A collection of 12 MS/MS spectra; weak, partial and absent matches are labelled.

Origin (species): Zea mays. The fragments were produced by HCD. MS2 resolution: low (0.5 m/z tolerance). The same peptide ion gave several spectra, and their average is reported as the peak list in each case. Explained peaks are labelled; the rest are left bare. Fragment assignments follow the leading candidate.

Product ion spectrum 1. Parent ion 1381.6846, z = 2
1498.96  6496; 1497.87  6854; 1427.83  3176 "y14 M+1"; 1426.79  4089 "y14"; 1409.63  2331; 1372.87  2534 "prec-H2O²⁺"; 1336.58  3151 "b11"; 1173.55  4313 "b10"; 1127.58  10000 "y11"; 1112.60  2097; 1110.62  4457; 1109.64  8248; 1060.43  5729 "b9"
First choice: NDEEDAKEELYSLVTVAEIPAEGLK (60%); else none of these (40%)

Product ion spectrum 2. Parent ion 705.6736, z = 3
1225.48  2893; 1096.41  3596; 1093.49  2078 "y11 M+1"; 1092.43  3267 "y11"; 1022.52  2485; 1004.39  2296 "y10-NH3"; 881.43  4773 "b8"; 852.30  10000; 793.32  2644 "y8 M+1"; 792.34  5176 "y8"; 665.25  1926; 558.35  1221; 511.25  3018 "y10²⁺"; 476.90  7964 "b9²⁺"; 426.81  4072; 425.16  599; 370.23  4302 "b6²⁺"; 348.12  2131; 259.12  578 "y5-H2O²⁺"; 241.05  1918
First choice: QRVEEPAAAAADNGAESSVSR (90%)

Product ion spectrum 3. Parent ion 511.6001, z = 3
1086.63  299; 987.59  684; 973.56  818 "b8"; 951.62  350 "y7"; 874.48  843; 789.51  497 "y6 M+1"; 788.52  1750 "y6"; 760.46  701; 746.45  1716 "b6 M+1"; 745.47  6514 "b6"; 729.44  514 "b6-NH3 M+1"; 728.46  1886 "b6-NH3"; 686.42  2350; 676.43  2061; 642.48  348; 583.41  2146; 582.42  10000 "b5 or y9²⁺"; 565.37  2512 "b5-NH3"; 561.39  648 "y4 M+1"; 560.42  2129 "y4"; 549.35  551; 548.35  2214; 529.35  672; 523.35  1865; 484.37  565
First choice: NVRPDYLN(deam)NIWK (65%); else NVRPDYLNN(deam)IWK (15%); else N(deam)VRPDYLNNIWK (5%)

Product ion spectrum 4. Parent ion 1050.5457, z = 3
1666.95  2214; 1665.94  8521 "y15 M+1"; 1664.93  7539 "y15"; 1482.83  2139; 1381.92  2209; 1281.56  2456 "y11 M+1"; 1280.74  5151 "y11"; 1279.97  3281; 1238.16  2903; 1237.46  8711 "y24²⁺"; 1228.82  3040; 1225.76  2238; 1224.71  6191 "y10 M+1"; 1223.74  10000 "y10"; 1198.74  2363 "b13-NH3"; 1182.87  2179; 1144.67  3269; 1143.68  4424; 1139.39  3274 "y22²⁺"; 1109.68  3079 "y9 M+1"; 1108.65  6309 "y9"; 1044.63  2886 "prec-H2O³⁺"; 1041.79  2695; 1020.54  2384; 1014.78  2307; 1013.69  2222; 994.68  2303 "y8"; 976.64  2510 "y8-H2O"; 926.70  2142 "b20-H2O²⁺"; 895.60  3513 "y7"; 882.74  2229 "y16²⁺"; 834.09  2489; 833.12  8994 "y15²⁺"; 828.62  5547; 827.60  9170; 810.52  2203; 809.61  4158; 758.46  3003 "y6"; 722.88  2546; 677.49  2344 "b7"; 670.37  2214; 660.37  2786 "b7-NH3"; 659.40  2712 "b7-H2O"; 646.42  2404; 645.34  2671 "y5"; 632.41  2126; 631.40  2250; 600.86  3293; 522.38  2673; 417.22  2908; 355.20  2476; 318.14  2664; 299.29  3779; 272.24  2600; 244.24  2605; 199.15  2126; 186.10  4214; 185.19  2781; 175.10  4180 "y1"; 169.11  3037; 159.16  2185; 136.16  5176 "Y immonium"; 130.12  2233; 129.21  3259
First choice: LGSAYGQPVTGIAGNVPSSLGN(deam)NVHIEEVLR (55%); else LGSAYGQPVTGIAGNVPSSLGNN(deam)VHIEEVLR (35%)

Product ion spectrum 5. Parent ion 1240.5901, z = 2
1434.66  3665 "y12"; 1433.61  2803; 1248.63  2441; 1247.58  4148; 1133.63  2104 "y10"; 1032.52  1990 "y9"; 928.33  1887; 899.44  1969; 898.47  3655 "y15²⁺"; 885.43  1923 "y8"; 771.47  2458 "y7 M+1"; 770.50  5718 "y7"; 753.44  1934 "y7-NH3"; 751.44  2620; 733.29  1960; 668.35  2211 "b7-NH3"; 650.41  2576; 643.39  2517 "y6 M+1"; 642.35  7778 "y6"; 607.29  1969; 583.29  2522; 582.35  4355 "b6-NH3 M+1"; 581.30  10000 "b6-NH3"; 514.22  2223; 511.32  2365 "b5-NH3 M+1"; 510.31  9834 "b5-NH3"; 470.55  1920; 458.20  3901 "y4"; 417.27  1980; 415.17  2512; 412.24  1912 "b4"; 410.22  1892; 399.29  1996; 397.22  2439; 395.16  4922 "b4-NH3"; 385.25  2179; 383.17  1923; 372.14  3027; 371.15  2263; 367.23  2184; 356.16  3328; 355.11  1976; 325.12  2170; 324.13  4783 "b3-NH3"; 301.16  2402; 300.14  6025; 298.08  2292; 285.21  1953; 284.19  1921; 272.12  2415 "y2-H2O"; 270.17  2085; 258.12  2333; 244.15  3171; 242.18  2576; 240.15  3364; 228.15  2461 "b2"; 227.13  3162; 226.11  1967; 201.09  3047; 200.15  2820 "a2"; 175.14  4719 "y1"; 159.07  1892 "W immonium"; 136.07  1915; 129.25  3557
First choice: QVLADASTFIWN(deam)TFDQPSPADR (85%); else Q(deam)VLADASTFIWNTFDQPSPADR (15%)

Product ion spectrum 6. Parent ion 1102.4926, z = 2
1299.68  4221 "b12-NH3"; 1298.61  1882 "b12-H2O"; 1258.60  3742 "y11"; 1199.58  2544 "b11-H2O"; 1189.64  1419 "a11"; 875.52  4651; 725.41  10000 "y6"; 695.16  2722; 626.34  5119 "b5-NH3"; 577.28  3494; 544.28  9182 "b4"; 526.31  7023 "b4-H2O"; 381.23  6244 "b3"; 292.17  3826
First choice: QDHYVSDTGDVVYYQAESK (60%); else none of these (40%)

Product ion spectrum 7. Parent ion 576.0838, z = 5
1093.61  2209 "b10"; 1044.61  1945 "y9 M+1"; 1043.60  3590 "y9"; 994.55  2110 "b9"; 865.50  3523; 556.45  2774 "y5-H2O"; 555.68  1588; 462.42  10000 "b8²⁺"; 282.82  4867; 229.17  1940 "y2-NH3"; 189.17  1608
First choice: PM(ox)IPHSEDAVQVTQHFANHFISQAR (60%); else none of these (40%)

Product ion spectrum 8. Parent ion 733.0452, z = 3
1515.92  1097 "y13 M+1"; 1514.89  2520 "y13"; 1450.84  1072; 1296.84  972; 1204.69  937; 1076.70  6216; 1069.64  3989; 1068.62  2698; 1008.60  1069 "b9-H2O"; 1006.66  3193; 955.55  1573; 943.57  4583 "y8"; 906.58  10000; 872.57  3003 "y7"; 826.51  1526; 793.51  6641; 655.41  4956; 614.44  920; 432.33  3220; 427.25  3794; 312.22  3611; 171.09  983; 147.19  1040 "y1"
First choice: MEILPVDDLDIALHDFVNK (60%); else none of these (40%)

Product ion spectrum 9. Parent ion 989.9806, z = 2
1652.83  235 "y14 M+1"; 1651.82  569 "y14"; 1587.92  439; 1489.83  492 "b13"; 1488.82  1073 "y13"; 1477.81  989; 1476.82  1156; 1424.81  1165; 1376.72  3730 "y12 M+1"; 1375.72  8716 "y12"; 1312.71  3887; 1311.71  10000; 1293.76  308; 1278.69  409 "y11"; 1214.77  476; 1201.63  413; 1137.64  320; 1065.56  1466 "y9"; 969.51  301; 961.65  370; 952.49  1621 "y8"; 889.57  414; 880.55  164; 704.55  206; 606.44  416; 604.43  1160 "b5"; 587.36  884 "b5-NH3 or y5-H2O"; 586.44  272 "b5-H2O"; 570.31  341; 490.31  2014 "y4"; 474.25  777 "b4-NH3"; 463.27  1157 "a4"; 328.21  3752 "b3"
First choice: NVNYLPNVLSIM(ox)DAEDR (90%)

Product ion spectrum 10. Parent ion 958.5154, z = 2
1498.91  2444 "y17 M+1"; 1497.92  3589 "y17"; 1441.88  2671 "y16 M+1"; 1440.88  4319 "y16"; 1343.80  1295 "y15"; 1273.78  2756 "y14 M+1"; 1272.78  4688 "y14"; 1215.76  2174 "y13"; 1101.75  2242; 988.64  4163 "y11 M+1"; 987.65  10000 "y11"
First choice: LYAAGPAGDIGTAALASVAAR (90%)

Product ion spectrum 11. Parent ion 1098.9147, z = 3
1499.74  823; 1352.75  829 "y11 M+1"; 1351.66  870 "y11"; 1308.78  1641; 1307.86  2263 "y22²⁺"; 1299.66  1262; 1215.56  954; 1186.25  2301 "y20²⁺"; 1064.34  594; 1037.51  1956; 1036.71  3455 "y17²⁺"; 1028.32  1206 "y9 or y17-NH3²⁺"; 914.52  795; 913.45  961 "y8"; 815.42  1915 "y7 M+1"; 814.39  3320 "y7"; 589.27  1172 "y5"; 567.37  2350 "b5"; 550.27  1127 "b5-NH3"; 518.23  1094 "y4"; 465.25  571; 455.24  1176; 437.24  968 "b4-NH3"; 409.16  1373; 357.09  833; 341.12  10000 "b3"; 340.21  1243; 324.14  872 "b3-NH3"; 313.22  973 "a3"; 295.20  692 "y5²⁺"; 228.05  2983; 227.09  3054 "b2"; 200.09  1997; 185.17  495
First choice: LINLLLEN(deam)GIEPYVTIFHWDVPQALEEK (70%); else LINLLLENGIEPYVTIFHWDVPQ(deam)ALEEK (15%)

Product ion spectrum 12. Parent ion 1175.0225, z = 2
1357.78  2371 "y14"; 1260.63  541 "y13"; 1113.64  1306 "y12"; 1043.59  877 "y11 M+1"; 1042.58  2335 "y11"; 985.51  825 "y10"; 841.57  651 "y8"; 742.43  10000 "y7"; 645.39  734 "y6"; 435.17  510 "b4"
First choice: N(deam)GFDDDNVNPFAGGSVPPATNSR (75%); else NGFDDDN(deam)VNPFAGGSVPPATNSR (5%); else NGFDDDNVN(deam)PFAGGSVPPATNSR (5%)